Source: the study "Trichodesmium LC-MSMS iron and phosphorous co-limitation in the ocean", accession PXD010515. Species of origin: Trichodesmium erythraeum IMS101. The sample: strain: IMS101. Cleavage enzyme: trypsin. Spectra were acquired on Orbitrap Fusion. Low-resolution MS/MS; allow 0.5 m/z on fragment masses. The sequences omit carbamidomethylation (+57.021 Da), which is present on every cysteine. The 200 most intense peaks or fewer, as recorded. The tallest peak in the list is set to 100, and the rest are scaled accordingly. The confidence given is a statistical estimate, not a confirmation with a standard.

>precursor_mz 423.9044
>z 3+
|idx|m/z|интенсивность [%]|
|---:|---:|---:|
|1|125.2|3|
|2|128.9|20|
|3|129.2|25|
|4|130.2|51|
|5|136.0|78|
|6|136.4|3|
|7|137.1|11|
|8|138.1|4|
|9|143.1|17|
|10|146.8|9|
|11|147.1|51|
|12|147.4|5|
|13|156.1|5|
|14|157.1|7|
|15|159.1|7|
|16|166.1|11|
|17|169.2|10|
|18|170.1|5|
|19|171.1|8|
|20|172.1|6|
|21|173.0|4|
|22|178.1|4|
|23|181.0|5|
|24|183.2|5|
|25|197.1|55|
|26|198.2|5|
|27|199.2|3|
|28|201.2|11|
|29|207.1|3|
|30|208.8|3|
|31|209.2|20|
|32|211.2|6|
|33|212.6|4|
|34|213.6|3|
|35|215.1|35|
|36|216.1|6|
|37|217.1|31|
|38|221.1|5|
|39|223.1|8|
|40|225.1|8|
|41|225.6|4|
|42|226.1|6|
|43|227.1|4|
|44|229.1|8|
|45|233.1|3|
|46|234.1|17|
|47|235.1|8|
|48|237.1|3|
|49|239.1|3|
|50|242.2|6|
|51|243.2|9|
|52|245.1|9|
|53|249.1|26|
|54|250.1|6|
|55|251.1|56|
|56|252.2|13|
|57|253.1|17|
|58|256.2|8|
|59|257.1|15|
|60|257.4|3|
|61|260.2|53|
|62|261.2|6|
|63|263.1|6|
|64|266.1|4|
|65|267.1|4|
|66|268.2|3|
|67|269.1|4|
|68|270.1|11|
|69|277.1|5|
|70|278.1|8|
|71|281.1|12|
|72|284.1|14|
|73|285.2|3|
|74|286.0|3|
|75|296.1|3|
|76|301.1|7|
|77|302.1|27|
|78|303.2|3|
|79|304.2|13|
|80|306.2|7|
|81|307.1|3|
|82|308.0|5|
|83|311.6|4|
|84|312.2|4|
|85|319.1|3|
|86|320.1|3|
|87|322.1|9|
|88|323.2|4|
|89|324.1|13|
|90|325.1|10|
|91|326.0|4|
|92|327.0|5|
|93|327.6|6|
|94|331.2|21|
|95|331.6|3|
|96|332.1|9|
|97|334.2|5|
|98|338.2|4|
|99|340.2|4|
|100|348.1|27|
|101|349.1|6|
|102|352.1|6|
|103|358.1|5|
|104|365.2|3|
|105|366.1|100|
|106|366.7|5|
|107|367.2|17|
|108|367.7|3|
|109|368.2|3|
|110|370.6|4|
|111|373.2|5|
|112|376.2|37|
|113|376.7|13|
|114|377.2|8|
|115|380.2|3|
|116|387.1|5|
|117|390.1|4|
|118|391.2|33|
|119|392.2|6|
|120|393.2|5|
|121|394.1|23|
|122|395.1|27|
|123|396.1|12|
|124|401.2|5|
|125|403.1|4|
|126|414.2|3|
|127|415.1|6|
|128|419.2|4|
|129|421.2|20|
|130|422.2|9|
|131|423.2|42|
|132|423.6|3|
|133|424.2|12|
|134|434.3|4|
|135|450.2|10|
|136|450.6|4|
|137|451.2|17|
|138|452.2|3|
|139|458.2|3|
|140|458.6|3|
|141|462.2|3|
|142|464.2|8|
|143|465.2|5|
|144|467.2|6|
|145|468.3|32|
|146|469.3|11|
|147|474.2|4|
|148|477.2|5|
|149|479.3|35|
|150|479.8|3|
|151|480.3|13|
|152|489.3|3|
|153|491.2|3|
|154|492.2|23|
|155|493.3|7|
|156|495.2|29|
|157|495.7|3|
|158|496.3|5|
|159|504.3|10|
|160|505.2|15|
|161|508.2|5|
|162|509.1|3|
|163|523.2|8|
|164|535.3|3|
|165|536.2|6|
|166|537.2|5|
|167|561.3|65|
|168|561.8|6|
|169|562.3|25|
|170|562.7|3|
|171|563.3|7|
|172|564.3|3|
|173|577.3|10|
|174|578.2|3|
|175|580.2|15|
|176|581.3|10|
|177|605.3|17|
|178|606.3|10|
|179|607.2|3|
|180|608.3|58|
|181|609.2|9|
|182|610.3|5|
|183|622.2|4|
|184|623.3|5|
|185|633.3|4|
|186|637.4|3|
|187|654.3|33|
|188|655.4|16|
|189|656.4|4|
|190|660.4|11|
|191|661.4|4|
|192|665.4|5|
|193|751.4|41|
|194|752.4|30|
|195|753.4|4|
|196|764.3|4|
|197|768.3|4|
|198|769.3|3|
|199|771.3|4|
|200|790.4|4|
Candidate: EIIYPWHALK
Estimated confidence: 99%
Mods: none
Calculated monoisotopic mass: 1268.6917 Da
Share of listed intensity explained: 19%
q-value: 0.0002
Protein match: DUF4384 domain-containing protein (Tery_1104, Q116V5)
Neutral mass: 1268.691 Da
Matched peaks:
136.0,Imm-Y
147.1,y1
159.1,Imm-W
215.1,a2
243.2,b2
260.2,y2
331.2,y3
376.2,y6²⁺
451.2,y4-NH3
452.2,y4-NH3 13C
468.3,y4
469.3,y4 13C
654.3,y5
655.4,y5 13C
751.4,y6